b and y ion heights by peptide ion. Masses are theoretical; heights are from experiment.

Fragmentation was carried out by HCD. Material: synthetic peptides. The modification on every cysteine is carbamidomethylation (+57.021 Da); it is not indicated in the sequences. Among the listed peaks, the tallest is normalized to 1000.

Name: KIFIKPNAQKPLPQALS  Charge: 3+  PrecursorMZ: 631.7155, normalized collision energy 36
242.186|1000 b2
219.134|909 y2
389.255|454 b3
502.339|454 b4
515.282|364 y5
106.050|273 y1
630.434|273 b5
632.356|273 y12++
689.932|182 b12++
838.006|182 b15++
1040.625|91 b9

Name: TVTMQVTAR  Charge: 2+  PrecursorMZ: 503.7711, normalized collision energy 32
806.419|1000 y7
574.331|330 y5
705.371|220 y6
201.123|210 b2
446.272|150 y4
347.204|80 y3
302.171|70 b3
175.119|60 y1
246.156|30 y2
353.189|10 y6++

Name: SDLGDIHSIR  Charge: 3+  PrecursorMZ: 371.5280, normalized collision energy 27
399.217|1000 y7++
512.294|730 y4
375.235|620 y3
455.759|610 y8++
256.651|520 y4++
313.193|460 y5++
203.066|340 b2
797.426|320 y7
370.706|180 y6++
625.378|180 y5
175.119|140 y1
740.405|110 y6
288.203|70 y2
316.150|10 b3

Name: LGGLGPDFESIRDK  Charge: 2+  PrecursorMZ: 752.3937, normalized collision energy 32
1163.569|1000 y10
582.288|980 y10++
1106.548|800 y9
228.134|750 b3
894.468|510 y7
695.852|400 y13++
553.777|370 y9++
618.357|340 y5
667.341|310 y12++
747.400|310 y6
610.320|240 b7
638.830|220 y11++
171.113|150 b2
418.241|150 y3
1009.495|130 y8
398.240|90 b5
147.113|80 y1
341.218|60 b4
531.325|60 y4
447.738|50 y7++
679.341|40 b13++
1333.675|40 y12
1357.675|40 b13
1390.696|40 y13
757.388|20 b8
1276.653|20 y11
262.140|10 y2
505.251|10 y8++
886.430|10 b9
1242.648|10 b12

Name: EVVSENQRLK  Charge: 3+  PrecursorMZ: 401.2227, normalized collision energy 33
437.741|1000 y7++
658.399|560 y5
874.474|370 y7
487.275|230 y8++
787.442|220 y6
544.357|180 y4
394.225|170 y6++
147.113|160 y1
329.703|150 y5++
416.298|80 y3
229.118|50 b2
260.197|40 y2

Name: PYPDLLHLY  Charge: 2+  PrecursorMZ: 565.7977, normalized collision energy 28
870.472|1000 y7
261.123|410 b2
435.740|230 y7++
432.224|110 y3
418.719|100 b7++
517.271|80 y8++
1033.535|60 y8
475.261|50 b8++
295.165|40 y2
658.392|40 y5
699.371|30 b6
773.419|30 y6
836.430|30 b7
182.081|20 y1
545.308|20 y4

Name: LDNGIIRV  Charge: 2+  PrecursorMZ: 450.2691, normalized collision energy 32
671.420|1000 y6
786.447|820 y7
557.377|430 y5
387.271|420 y3
229.118|290 b2
274.187|150 y2
500.355|140 y4
118.086|90 y1
400.183|60 b4
343.161|30 b3

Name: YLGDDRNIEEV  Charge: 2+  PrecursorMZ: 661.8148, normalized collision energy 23
1046.475|1000 y9
1076.501|520 b9
603.275|510 b10++
277.155|360 b2
947.458|260 b8
538.754|170 b9++
247.129|130 y2
1205.543|130 b10
874.427|90 y7
1159.559|90 y10
118.086|60 y1
376.171|60 y3
580.283|60 y10++
449.203|30 b4
834.374|30 b7
989.453|30 y8
334.176|20 b3
417.691|20 b7++
564.230|20 b5
759.400|20 y6

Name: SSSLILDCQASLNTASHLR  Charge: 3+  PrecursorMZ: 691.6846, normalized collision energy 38
998.538|1000 y9
1069.575|780 y10
798.422|740 y7
175.119|520 y1
911.506|470 y8
684.379|350 y6
512.294|330 y4
583.331|300 y5
425.262|240 y3
1197.633|240 y11
262.103|230 b3
288.203|220 y2
375.187|180 b4
175.071|170 b2
679.336|50 y12++
488.271|40 b5

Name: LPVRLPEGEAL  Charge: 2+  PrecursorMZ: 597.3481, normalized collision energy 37
991.557|1000 b9
132.102|640 y1
203.139|550 y2
466.314|380 b4
862.515|370 b8
1080.605|300 y10
805.493|250 b7
1062.594|230 b10
983.552|220 y9
579.398|180 b5
211.144|120 b2
496.282|110 b9++
884.484|110 y8
615.298|70 y6
431.761|50 b8++
531.801|30 b10++
310.213|20 b3
403.250|20 b7++
540.806|20 y10++
676.450|20 b6
728.383|20 y7
338.729|10 b6++